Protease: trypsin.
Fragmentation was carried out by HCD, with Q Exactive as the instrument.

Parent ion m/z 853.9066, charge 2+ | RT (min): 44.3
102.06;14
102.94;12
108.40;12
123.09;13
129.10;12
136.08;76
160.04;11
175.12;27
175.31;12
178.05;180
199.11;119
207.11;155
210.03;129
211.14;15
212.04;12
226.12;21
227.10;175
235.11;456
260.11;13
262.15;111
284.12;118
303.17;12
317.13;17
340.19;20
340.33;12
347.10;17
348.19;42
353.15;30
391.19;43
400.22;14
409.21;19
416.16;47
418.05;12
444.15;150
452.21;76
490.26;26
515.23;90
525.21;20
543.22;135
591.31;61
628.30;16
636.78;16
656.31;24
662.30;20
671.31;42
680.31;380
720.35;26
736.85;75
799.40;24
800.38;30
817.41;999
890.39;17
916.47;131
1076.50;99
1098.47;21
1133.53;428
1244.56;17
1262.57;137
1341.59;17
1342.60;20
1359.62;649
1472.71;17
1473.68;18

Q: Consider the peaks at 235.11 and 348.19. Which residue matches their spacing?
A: The spacing comes out at 113.08. That corresponds to leucine or isoleucine (L/I), residue mass 113.08.

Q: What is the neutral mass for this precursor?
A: The expression (m/z − 1.00728) × 2 evaluates to 1705.799 Da.

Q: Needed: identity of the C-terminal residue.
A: Arginine (R)

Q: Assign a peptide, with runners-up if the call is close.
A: YALPEGC(+57.02)VPETVESR
Probability correct: 0.99

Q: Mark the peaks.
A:
* 175.12 = y1 +R
* 262.15 = y2 +S
* 391.19 = y3 +E
* 490.26 = y4 +V
* 591.31 = y5 +T
* 720.35 = y6 +E
* 817.41 = y7 +P
* 409.21 = y7++
* 916.47 = y8 +V
* 1076.50 = y9 +C(+57.02)
* 1133.53 = y10 +G
* 1262.57 = y11 +E
* 1359.62 = y12 +P
* 680.31 = y12++
* 1472.71 = y13 +L
* 736.85 = y13++
* 235.11 = b2 +YA
* 348.19 = b3 +L
* 799.40 = y7-H2O
* 800.38 = y7-NH3
* 1244.56 = y11-H2O
* 1342.60 = y12-NH3
* 671.31 = y12-H2O++
* 207.11 = a2
* 199.11 = int PE-CO
* 211.14 = int LP
* 227.10 = int PE
* 260.11 = int C(+57.02)V
* 284.12 = int PEG
* 317.13 = int GC(+57.02)V
* 340.19 = int LPE
* 347.10 = int EGC(+57.02)
* 444.15 = int PEGC(+57.02)
* 543.22 = int PEGC(+57.02)V
* 102.06 = imm E
* 136.08 = imm Y

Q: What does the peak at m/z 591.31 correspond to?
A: m/z: 591.31 | Ion: y5 | Description: the last 5 residues (TVESR), charge 1+

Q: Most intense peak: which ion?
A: m/z 817.41 corresponds to y7, i.e. the last 7 residues (PETVESR), charge 1+.